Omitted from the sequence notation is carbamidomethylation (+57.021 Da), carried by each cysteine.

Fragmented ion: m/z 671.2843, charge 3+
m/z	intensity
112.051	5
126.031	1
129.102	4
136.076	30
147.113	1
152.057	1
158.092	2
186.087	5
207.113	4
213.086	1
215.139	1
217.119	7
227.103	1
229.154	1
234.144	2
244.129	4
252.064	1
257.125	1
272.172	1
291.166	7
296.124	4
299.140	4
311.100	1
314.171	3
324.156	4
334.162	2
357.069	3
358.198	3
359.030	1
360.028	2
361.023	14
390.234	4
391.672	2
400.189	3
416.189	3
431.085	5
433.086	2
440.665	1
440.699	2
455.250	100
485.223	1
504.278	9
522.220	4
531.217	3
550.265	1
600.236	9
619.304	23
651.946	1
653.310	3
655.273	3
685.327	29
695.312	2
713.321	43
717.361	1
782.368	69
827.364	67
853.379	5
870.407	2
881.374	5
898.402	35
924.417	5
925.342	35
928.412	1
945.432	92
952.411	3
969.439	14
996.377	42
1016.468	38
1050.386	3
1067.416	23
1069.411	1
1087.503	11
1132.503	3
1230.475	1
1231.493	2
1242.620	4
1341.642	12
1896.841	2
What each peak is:
y1 +K	147.113
y2 +S	234.144
y3 +G	291.166
y4 +V	390.234
y5 +N	504.278
y6 +D	619.304
y7 +Y	782.368
y8 +Y	945.432
y9 +A	1016.468
y10 +A	1087.503
b4	416.189
b5 +D	531.217
b8 +S[+79.9663]IN	925.342
b9 +A	996.377
b10 +A	1067.416
b11 +Y	1230.475
y1-H2O	129.102
y2-NH3	217.119
y5-NH3^2	244.129
y8-NH3	928.412
b6-H3PO4	600.236
b7-H3PO4	713.321
b8-H3PO4	827.364
b9-H3PO4	898.402
b10-H3PO4	969.439
b10-NH3	1050.386
b10-H3PO4^2	485.223
b11-H3PO4	1132.503
int. NA-CO	158.092
int. NA	186.087
int. NAA	257.125
immonium Y	136.076
Best hit: RGSDDS[+79.9663]INAAYYDNVGSK
Match confidence: firm, 99%
Modified residues: phosphorylation on S6
Formula: C80H123N24O35P
Precursor mass error: -0.5 ppm
Share of listed intensity explained: 69%
Bonds covered: 12 of 17
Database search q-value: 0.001
Protein: Uncharacterized protein (A0A913Y8P7)

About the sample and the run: The sample material stems from Exaiptasia diaphana. Experimental condition: material: whole anemones; extract: TiO2 phosphopeptide enrichment after high pH fractionation. Protein cleavage by trypsin. Note that fragments of known charge are reported as if singly charged.